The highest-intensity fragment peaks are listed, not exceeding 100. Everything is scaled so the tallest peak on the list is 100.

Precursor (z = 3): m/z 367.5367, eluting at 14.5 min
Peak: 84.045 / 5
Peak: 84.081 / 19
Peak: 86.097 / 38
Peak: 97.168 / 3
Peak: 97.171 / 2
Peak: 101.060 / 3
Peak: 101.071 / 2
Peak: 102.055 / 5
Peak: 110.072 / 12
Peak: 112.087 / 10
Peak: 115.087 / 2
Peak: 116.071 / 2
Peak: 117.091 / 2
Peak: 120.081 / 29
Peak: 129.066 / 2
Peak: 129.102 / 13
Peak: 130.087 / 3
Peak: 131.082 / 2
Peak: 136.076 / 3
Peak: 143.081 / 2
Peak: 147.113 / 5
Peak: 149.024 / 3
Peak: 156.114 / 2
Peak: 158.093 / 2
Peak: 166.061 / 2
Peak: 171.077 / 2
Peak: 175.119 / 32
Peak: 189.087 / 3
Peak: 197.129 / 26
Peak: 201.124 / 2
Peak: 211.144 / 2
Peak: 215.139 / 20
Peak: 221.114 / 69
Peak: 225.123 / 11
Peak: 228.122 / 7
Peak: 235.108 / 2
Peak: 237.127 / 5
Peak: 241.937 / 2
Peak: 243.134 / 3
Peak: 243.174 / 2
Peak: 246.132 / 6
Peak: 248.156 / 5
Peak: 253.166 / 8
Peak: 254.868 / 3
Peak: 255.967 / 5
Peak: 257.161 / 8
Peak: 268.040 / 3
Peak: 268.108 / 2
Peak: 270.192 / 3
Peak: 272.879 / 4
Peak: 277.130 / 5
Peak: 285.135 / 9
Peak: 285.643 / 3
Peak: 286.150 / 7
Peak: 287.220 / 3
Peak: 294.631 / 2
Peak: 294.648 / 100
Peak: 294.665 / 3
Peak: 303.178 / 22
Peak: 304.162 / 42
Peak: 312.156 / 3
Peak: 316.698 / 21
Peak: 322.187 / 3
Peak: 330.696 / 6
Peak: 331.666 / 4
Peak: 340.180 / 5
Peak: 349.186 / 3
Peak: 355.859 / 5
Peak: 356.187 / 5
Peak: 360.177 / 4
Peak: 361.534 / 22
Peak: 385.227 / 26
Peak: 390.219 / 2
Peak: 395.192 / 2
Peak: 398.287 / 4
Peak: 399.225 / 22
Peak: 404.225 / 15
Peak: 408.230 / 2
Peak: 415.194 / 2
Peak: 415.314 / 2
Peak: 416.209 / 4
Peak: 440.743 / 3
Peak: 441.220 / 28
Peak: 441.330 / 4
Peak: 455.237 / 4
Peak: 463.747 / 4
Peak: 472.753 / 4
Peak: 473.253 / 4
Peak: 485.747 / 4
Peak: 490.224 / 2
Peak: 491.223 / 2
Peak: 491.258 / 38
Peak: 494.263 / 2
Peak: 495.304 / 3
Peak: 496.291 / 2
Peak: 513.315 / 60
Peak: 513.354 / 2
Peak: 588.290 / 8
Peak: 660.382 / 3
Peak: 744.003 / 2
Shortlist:
- LRKDFHER (confidence 0.99)
Chemical formula: C48H77N17O13
Calculated mass: 1099.5887 Da
Error: -0.4 ppm
Matched intensity: 62%
Neutral mass: 1099.588 Da
Stretches of unproven order: none
Interpreted peaks: {"175.119": "y1+", "304.162": "y2+", "441.220": "y3+", "221.114": "y3++", "588.290": "y4+", "294.648": "y4++", "235.108": "y5+++", "416.209": "y6++", "494.263": "y7++", "270.192": "b2+", "398.287": "b3+", "513.315": "b4+", "257.161": "b4++", "660.382": "b5+", "330.696": "b5++", "399.225": "b6++", "463.747": "b7++", "158.093": "y1-NH3+", "286.150": "y2-H2O+", "285.643": "y4-H2O++", "485.747": "y7-NH3++", "253.166": "b2-NH3+", "495.304": "b4-H2O+", "496.291": "b4-NH3+", "248.156": "b4-H2O++", "390.219": "b6-H2O++", "455.237": "b7-NH3++", "361.534": "precursor-H2O+++", "285.135": "int(FH)", "84.045": "imm E-H2O", "84.081": "imm K-NH3", "86.097": "imm L/I", "102.055": "imm E", "110.072": "imm H", "112.087": "imm R-NH3", "120.081": "imm F"}

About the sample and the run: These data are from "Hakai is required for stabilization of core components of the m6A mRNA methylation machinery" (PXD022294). The sample was obtained from Drosophila melanogaster. Sample details: strain: S2R+; material: cells; genotype: control knockdown (lacZ dsRNA). Peptides were produced with trypsin as the protease. For these measurements the instrument was Q Exactive Plus and fragmentation was done by HCD.